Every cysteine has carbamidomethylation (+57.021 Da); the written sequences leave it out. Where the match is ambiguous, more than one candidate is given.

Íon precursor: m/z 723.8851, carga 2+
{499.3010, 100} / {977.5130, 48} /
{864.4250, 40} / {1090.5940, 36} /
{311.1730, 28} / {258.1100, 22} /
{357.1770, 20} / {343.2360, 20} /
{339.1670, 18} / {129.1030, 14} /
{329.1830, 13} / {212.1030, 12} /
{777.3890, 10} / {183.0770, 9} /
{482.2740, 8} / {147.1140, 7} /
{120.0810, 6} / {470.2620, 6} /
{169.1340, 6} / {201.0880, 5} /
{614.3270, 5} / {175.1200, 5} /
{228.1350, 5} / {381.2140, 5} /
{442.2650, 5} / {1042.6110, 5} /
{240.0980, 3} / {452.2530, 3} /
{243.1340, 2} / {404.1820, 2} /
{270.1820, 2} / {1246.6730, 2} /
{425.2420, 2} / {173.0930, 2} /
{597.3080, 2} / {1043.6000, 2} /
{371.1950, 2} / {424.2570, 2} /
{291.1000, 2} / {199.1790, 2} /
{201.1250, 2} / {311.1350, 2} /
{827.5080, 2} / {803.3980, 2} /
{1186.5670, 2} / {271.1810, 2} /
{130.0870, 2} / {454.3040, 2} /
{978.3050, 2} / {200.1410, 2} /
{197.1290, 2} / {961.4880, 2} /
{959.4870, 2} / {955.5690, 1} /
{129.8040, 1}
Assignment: EAGVILSYDPNLR
Assignment confidence: 0.99
Not ruled out: n/a
PTMs: none | Theoretical neutral mass: 1445.7514 Da | Mass error: +2.9 ppm | Backbone bonds with an ion: 9 of 12 | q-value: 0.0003
Labelled peaks: 175.1200 is y1, 499.3010 is y4, 614.3270 is y5, 777.3890 is y6, 864.4250 is y7, 977.5130 is y8, 1090.5940 is y9, 1246.6730 is y11, 201.0880 is b2, 258.1100 is b3, 357.1770 is b4, 470.2620 is b5, 271.1810 is y2-17, 482.2740 is y4-17, 597.3080 is y5-17, 959.4870 is y8-18, 183.0770 is b2-18, 240.0980 is b3-18, 339.1670 is b4-18, 452.2530 is b5-18, 173.0930 is a2, 329.1830 is a4, 442.2650 is a5, 200.1410 is internal-NL-28, 201.1250 is internal-LS, 212.1030 is internal-PN, 228.1350 is internal-NL, 270.1820 is internal-GVI

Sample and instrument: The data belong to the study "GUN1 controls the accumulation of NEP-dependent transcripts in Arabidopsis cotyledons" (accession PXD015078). The sample was taken from Arabidopsis thaliana. The sample: strain: Col-0; genotype: wild type; material: seedlings (cotyledons); treatment: none (no lincomycin); time: 6 days after sowing; extract: soluble protein fraction. Digestion protease: trypsin. Note that the instrument was Q Exactive.